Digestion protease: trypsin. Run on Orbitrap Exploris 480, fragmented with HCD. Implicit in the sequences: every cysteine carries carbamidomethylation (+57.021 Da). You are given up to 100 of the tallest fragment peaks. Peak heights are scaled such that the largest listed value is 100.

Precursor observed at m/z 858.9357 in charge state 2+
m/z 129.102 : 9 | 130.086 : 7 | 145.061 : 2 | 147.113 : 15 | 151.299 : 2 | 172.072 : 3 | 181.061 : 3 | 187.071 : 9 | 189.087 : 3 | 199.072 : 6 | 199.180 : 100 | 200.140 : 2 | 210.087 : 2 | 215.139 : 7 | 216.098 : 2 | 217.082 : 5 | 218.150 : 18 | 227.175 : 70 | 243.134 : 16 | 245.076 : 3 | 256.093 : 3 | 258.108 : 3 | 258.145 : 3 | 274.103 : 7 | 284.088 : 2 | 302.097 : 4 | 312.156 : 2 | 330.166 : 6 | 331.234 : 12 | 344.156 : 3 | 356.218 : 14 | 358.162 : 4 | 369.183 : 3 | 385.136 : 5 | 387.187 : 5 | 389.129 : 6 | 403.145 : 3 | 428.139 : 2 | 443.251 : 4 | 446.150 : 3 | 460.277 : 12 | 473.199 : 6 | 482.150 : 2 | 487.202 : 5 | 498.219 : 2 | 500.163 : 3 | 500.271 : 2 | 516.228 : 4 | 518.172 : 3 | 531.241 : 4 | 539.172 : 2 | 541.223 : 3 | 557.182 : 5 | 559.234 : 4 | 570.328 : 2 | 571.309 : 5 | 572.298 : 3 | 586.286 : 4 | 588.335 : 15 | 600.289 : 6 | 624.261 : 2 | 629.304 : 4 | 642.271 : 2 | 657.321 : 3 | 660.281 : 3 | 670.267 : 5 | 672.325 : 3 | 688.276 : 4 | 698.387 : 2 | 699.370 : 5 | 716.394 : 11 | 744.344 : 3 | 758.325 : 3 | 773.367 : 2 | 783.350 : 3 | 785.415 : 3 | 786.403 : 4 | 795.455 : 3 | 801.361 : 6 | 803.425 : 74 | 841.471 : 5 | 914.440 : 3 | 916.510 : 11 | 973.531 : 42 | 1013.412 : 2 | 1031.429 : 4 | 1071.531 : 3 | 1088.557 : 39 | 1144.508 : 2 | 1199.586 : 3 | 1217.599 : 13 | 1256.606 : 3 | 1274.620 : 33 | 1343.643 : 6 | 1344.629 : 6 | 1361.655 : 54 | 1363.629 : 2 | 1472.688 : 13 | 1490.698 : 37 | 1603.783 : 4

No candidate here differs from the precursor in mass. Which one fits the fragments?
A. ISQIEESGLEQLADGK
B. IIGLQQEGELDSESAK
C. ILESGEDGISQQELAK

C.

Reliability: almost certain, 99%
Ion assignments:
| m/z | ion |
|---|---|
| 129.102 | y1-H2O |
| 130.086 | y1-NH3 |
| 145.061 | int. SG |
| 147.113 | y1 |
| 187.071 | int. GE |
| 189.087 | int. ES-CO |
| 199.072 | int. ES-H2O |
| 199.180 | a2 |
| 200.140 | y2-H2O |
| 215.139 | int. LE-CO |
| 216.098 | int. SQ |
| 217.082 | int. ES |
| 218.150 | y2 |
| 227.175 | b2 |
| 243.134 | int. LE |
| 245.076 | int. ED |
| 256.093 | int. ESG-H2O |
| 258.108 | int. QE |
| 258.145 | int. GIS |
| 274.103 | int. ESG |
| 284.088 | int. GED-H2O |
| 302.097 | int. GED |
| 312.156 | int. LES-H2O |
| 330.166 | int. LES |
| 331.234 | y3 |
| 344.156 | int. SQQ |
| 356.218 | b3 |
| 387.187 | int. LESG |
| 389.129 | int. SGED |
| 403.145 | int. ESGE |
| 443.251 | b4 |
| 460.277 | y4 |
| 473.199 | int. SQQE |
| 500.271 | b5 |
| 570.328 | y5-H2O |
| 571.309 | y5-NH3 |
| 588.335 | y5 |
| 672.325 | y13-H2O^2 |
| 698.387 | y6-H2O |
| 699.370 | y6-NH3 |
| 716.394 | y6 |
| 744.344 | b7 |
| 773.367 | a8 |
| 783.350 | b8-H2O |
| 785.415 | y7-H2O |
| 786.403 | y7-NH3 |
| 801.361 | b8 |
| 803.425 | y7 |
| 914.440 | b9 |
| 916.510 | y8 |
| 973.531 | y9 |
| 1071.531 | y10-NH3 |
| 1088.557 | y10 |
| 1199.586 | y11-H2O |
| 1217.599 | y11 |
| 1256.606 | y12-H2O |
| 1274.620 | y12 |
| 1343.643 | y13-H2O |
| 1344.629 | y13-NH3 |
| 1361.655 | y13 |
| 1472.688 | y14-H2O |
| 1490.698 | y14 |
| 1603.783 | y15 |